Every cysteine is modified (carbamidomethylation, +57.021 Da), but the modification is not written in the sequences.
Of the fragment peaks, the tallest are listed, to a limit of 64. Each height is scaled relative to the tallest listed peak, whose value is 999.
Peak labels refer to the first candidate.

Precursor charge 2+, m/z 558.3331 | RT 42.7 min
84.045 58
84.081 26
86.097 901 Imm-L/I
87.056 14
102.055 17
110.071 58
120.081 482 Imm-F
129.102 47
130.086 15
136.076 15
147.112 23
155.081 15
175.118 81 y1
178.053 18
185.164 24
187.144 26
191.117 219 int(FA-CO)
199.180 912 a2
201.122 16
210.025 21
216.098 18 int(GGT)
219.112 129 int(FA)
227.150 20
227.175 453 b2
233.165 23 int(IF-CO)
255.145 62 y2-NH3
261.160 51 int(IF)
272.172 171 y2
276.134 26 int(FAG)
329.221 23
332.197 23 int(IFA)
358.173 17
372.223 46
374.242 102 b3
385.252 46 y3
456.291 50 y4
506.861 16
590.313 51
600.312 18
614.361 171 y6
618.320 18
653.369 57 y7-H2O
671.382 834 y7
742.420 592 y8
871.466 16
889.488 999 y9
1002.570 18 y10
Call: LIFAGGTAIPR - firm
PTMs: none
Explained intensity: 91%
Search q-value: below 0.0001
From protein: Serine hydroxymethyltransferase (glyA, A0A9R0P762)

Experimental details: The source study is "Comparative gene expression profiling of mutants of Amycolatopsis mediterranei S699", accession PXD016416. The analysed material came from Amycolatopsis mediterranei S699. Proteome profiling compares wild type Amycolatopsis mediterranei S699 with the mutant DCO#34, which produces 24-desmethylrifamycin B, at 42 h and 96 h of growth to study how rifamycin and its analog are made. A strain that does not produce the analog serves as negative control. Experimental condition: material: cells. Protease for the digest: trypsin. For these measurements the instrument was Q Exactive.